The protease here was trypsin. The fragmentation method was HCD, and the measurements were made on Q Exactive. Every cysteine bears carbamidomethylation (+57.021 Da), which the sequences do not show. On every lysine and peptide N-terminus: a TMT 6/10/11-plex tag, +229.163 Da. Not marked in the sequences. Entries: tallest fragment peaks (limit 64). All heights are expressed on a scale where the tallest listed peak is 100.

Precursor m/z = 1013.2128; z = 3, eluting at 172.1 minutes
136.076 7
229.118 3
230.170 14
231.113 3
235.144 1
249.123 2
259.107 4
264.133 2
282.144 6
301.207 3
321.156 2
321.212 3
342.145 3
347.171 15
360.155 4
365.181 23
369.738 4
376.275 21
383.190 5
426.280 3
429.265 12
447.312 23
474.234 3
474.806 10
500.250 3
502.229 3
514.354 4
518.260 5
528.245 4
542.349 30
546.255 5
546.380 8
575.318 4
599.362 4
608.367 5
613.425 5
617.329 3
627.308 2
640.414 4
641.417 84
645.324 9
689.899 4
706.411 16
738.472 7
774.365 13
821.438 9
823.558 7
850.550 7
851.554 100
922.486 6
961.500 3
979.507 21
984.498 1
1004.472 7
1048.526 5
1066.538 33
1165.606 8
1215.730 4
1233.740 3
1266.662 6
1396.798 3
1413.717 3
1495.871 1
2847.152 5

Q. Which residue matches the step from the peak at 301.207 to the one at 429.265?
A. The two peaks differ by 128.058; this matches glutamine (Q), residue mass 128.059.

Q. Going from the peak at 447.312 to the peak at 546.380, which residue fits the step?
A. The gap is 99.068, which matches valine (V), residue mass 99.068.

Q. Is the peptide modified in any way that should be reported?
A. Negative.

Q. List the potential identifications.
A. AQLVPLPPSTYVEFTVSGTDCVAK
Posterior probability: 0.99

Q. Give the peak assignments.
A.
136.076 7 Y immonium
229.118 3 int(VE)
230.170 14 intact tag
231.113 3 int(FT-H2O)
235.144 1 ?
249.123 2 int(FT)
259.107 4 ?
264.133 2 int(PPS-H2O)
282.144 6 int(PPS)
301.207 3 b1
321.156 2 ?
321.212 3 ?
342.145 3 ?
347.171 15 ?
360.155 4 ?
365.181 23 ?
369.738 4 ?
376.275 21 y1
383.190 5 int(PPST)
426.280 3 ?
429.265 12 b2
447.312 23 y2
474.234 3 ?
474.806 10 ?
500.250 3 ?
502.229 3 ?
514.354 4 a3
518.260 5 ?
528.245 4 ?
542.349 30 b3
546.255 5 int(PPSTY)
546.380 8 y3
575.318 4 ?
599.362 4 ?
608.367 5 ?
613.425 5 a4
617.329 3 ?
627.308 2 ?
640.414 4 ?
641.417 84 b4
645.324 9 int(PPSTYV)
689.899 4 ?
706.411 16 y4
738.472 7 b5
774.365 13 ?
821.438 9 y5
823.558 7 a6
850.550 7 ?
851.554 100 b6
922.486 6 y6
961.500 3 y7-H2O
979.507 21 y7
984.498 1 ?
1004.472 7 ?
1048.526 5 y8-H2O
1066.538 33 y8
1165.606 8 y9
1215.730 4 b10-H2O
1233.740 3 b10
1266.662 6 y10
1396.798 3 b11
1413.717 3 y11
1495.871 1 b12
2847.152 5 ?

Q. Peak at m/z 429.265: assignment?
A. At m/z 429.265 the ion is b2, which denotes the first 2 residues (AQ), charge 1+.

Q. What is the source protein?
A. Alpha-2-HS-glycoprotein (AHSG, P02765), residues 188 to 211.

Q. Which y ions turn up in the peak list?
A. y1, y2, y3, y4, y5, y6, y7, y8, y9, y10 and y11.

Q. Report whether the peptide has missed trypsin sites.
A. Count: 0.